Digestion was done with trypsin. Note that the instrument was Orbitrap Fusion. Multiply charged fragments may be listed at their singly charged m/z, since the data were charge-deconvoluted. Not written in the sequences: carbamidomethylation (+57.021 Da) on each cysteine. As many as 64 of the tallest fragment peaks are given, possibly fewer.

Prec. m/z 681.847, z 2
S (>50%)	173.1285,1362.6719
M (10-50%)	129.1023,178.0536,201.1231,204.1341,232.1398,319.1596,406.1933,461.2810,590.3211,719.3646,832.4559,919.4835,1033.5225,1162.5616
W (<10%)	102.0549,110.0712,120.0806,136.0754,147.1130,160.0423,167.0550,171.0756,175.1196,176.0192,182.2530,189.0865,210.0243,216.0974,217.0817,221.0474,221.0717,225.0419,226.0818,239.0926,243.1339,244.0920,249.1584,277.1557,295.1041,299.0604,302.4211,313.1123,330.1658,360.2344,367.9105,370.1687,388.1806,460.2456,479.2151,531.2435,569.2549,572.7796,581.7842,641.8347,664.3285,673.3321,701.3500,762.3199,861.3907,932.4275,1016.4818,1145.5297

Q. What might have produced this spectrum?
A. SLENSLEETKGR
Match confidence: firm

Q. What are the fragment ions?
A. 175.12 (y1); 232.14 (y2); 360.23 (y3); 461.28 (y4); 590.32 (y5); 719.36 (y6); 832.46 (y7); 919.48 (y8); 460.25 (y8^2); 1033.52 (y9); 1162.56 (y10); 581.78 (y10^2); 201.12 (b2); 330.17 (b3); 531.24 (b5); 701.35 (y6-H2O); 1145.53 (y10-NH3); 572.78 (y10-H2O^2); 173.13 (a2); 673.33 (prec-NH3^2); 216.10 (EN-CO internal); 226.08 (EN-H2O internal); 243.13 (LE internal); 244.09 (EN internal); 102.05 (imm E)

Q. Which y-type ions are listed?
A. y1, y2, y3, y4, y5, y6, y7, y8, y9 and y10.

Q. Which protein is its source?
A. Keratin, type I cytoskeletal 14 (KRT14, P02533), residues 354 to 365; it is shared, with other genes numbering 1.

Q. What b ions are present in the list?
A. b2, b3 and b5.